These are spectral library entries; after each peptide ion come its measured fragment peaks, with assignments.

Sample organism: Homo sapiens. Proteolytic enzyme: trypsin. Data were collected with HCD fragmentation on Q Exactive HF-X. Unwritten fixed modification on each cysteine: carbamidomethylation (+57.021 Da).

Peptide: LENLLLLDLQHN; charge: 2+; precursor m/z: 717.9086
[120.081,15]
[126.055,13]
[126.618,11]
[128.039,11]
[136.077,12]
[138.056,17]
[175.120,12]
[200.141,17] "internal NL-CO"
[212.705,12]
[215.140,22] "a2"
[225.121,13] "b2-H2O"
[228.135,15] "internal NL"
[243.135,43] "b2"
[245.493,14]
[253.094,18] "y2-NH3"
[270.120,52] "y2"
[301.292,100]
[339.168,19] "b3-H2O"
[341.220,28] "internal NLL"
[357.178,70] "b3"
[442.268,21] "a4"
[470.258,29] "b4"
[619.589,15]
[626.291,33] "y5"
[739.372,45] "y6"
[852.454,46] "y7"
[930.737,17]
[965.542,25] "y8"
[986.911,12]
Estimated confidence: secure, 99%

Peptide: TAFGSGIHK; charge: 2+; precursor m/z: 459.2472
[100.076,2]
[101.072,8]
[105.066,5]
[110.072,9] "immonium H"
[120.072,3]
[120.081,53] "immonium F"
[127.087,2]
[129.103,6] "y1-H2O"
[130.087,2] "y1-NH3"
[136.076,3]
[145.098,100] "a2"
[147.113,8] "y1"
[156.077,3]
[173.093,57] "b2"
[175.119,3]
[177.103,3] "internal FG-CO"
[185.165,6]
[191.118,5] "internal AF-CO"
[205.098,3] "internal FG"
[213.180,3]
[216.098,8]
[219.113,2] "internal AF"
[223.108,4]
[251.103,2]
[266.162,12] "y2-H2O"
[275.139,2]
[284.172,23] "y2"
[299.669,2] "y6²⁺"
[301.303,4]
[320.163,2] "b3"
[352.660,3]
[353.154,13]
[364.198,4] "y7-H2O²⁺"
[373.204,20] "y7²⁺"
[405.786,2]
[408.723,4] "y8²⁺"
[422.795,2]
[423.798,11]
[424.232,2]
[434.241,2]
[440.798,4]
[441.807,4]
[448.253,2]
[450.240,3] "precursor-H2O²⁺"
[452.228,6]
[454.275,4] "y4"
[479.206,4]
[541.310,9] "y5"
[571.302,3]
[580.320,5] "y6-H2O"
[590.324,6]
[598.332,39] "y6"
[599.301,10]
[600.295,2]
[607.259,2]
[608.247,4]
[617.306,4]
[666.370,2]
[703.415,7]
[704.319,2]
[705.304,5]
[727.394,5] "y7-H2O"
[745.401,50] "y7"
[816.437,4] "y8"
Estimated confidence: secure, 99%

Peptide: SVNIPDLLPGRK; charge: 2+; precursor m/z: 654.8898
[101.072,22]
[109.678,14]
[120.082,41]
[136.077,28]
[147.533,14]
[159.114,22] "a2"
[187.109,39] "b2"
[200.141,34]
[212.289,23]
[212.310,42]
[255.335,15]
[301.152,100] "b3"
[301.293,63]
[301.330,26]
[422.259,21]
[448.277,18] "y8²⁺"
[451.152,17]
[457.290,22] "y4"
[570.378,15] "y5"
[590.881,16]
[683.458,18] "y6"
[724.360,29]
[823.422,25]
[895.534,97] "y8"
[1243.945,17]
Estimated confidence: secure, 99%

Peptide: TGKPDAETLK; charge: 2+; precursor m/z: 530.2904
[129.103,100] "y1-H2O"
[130.087,4] "y1-NH3"
[131.082,1] "a2"
[147.114,9] "y1"
[159.077,3] "b2"
[186.125,25] "internal GK"
[213.088,2] "internal PD"
[260.198,2] "y2"
[262.154,1]
[269.161,3] "b3-H2O"
[284.125,2] "internal PDA"
[287.173,5] "b3"
[301.306,2]
[302.137,1] "internal AET"
[361.246,4] "y3"
[387.207,3] "y7²⁺"
[413.168,4] "internal PDAE"
[442.744,1] "y8-NH3²⁺"
[451.255,9] "y8²⁺"
[479.769,2] "y9²⁺"
[490.291,1] "y4"
[496.205,3]
[508.280,1]
[514.216,4] "internal PDAET"
[521.283,2] "precursor-H2O²⁺"
[561.327,8] "y5"
[577.262,2]
[599.306,1]
[609.292,3]
[627.297,3]
[673.842,1]
[676.357,3] "y6"
[699.332,2] "b7"
[706.305,2]
[755.401,3] "y7-H2O"
[773.408,58] "y7"
[782.371,1] "b8-H2O"
[800.387,2] "b8"
[819.391,5]
[901.505,1] "y8"
[913.468,2] "b9"
[932.473,3]
Estimated confidence: secure, 99%